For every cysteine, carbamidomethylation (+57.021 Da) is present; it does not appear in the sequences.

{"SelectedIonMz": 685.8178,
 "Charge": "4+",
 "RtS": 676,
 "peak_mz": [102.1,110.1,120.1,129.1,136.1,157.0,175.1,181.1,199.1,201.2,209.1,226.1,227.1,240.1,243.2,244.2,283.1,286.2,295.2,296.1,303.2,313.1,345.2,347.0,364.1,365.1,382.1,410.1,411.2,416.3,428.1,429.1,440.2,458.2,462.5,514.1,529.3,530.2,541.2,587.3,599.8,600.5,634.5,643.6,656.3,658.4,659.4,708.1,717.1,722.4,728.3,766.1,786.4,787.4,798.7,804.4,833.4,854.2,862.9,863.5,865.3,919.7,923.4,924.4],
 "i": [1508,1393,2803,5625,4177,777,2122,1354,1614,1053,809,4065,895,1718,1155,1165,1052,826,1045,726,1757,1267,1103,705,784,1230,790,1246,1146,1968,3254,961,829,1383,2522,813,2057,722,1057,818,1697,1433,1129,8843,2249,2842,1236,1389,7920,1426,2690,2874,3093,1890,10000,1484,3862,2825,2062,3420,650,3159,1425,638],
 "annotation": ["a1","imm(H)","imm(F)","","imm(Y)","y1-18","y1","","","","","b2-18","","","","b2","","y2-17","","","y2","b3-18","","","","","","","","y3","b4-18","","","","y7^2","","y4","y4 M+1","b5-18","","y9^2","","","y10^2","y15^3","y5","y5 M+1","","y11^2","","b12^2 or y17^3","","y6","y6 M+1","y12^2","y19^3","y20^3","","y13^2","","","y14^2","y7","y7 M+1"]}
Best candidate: ENSDLSEKLEYFSCDHQELLQR (very high)
Explained intensity: 67%; Bond coverage: 16 of 21; Precursor neutral mass: 2739.242 Da; Residues the ladder does not order: E1-N2, D4-E7, C14-D15

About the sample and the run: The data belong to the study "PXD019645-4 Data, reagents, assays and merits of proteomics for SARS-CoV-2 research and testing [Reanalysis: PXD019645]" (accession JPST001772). Proteins were digested with trypsin. Acquisition was done on Orbitrap Fusion Lumos. Expect fragment mass errors of up to 0.5 m/z.